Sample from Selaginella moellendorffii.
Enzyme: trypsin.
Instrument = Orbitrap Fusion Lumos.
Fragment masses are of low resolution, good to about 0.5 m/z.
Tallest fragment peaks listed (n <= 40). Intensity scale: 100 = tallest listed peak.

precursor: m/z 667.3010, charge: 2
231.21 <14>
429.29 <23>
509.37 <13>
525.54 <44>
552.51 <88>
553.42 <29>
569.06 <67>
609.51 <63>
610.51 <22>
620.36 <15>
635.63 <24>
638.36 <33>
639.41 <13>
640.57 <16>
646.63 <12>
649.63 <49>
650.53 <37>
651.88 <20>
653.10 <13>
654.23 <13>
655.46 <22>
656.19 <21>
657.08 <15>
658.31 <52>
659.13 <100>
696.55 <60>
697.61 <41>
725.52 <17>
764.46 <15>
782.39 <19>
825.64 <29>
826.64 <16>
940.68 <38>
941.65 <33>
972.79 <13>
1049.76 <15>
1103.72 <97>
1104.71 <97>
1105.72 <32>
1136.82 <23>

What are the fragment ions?
552.51 -> y5+, 609.51 -> y6+, 696.55 -> y7+, 825.64 -> y8+, 940.68 -> y9+, 1103.72 -> y10+, 231.21 -> b2+, 509.37 -> b4+, 638.36 -> b5+, 725.52 -> b6+, 782.39 -> b7+, 620.36 -> b5-H2O+, 764.46 -> b7-H2O+, 658.31 -> p-H2O++, 553.42 -> y5+ isotope, 610.51 -> y6+ isotope, 639.41 -> b5+ isotope, 826.64 -> y8+ isotope

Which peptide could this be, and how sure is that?
TEYDESGPSIVH (99%)

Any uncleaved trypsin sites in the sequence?
Missed cleavages: none.